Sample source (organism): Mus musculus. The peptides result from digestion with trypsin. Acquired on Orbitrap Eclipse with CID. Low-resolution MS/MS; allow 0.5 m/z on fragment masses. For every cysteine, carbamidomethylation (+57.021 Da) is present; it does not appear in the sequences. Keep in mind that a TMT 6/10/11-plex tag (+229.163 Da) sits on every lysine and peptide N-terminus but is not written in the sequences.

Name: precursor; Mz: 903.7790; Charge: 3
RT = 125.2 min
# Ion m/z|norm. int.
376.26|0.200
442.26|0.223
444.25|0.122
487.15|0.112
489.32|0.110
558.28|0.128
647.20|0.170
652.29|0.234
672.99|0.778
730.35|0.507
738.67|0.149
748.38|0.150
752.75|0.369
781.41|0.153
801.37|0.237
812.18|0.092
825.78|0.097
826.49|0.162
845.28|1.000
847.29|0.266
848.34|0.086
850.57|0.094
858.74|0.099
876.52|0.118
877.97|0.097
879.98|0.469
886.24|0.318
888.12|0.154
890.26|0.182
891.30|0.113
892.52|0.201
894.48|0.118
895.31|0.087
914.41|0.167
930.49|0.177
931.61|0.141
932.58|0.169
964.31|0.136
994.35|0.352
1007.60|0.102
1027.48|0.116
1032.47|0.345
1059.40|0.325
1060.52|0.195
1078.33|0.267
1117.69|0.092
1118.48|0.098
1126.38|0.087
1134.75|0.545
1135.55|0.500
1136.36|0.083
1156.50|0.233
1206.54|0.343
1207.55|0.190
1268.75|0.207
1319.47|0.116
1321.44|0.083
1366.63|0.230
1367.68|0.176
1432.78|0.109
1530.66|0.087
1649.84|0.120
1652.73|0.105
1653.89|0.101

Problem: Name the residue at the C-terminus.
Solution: That is arginine (R).

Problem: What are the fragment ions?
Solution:
y4	442.26
y8	930.49
y9 +E	1059.40
y10 +F	1206.54
y14(2+)	858.74
y17(2+) +TVF	1032.47
y19(2+) +GD	1118.48
b5	647.20
b6 +T	748.38
b7 +V	847.29
b8 +F	994.35
b11 +WGE	1366.63
b12(2+) +H	752.75
b13(2+) +F	825.78
b14(2+) +E	890.26
b15(2+) +F	964.31
b17(2+) +NN	1078.33
b18(2+) +L	1134.75
y6-NH3	652.29
b6-H2O	730.35
b7 isotope	848.34
y9 isotope	1060.52
y10 isotope	1207.55
b11 isotope	1367.68

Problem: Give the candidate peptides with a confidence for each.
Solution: SASGDTVFWGEHFEFNNLPAVR
Conf.: very high

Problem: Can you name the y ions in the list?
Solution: y4, y8, y9, y10, y14, y17 and y19.